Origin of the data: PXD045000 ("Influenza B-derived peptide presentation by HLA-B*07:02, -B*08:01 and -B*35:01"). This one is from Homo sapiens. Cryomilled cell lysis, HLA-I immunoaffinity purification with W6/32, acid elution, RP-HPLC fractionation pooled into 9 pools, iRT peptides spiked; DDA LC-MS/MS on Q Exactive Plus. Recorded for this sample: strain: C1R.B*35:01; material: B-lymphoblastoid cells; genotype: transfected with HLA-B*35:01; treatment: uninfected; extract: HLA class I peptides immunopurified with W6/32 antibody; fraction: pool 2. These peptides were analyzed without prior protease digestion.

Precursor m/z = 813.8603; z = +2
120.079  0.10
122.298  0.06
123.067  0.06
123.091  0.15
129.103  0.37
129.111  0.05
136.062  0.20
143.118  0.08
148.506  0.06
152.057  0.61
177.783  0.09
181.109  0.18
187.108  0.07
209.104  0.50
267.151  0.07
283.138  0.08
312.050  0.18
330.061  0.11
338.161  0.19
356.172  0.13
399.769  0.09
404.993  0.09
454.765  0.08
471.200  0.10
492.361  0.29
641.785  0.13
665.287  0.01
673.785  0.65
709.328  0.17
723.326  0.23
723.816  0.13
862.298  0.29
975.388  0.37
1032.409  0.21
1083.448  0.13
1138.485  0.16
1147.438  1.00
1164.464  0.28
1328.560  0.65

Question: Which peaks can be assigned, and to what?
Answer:
209.104 b2+
356.172 b3+
471.200 b4+
862.298 b7+
975.388 b8+
1032.409 b9+
1147.438 b10+
673.785 b12++
723.326 b13++
338.161 b3-H2O+
1328.560 b12-H2O+
181.109 a2+
120.079 imm F

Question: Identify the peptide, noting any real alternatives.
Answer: HAFDM[Oxidation]EDLGDKAVY
ID confidence: high, 99%
Could also be: none in contention

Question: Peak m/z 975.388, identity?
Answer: What appears at m/z 975.388 is b8+, namely the first 8 residues (HAFDMEDL), charge 1+.

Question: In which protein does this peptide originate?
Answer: CDGSH iron-sulfur domain-containing protein 1 (CISD1, Q9NZ45), residues 58 to 71.

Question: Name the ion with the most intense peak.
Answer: m/z 1147.438 is labelled b10+, which refers to the first 10 residues (HAFDMEDLGD), charge 1+.

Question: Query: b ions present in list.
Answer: b2, b3, b4, b7, b8, b9, b10, b12 and b13.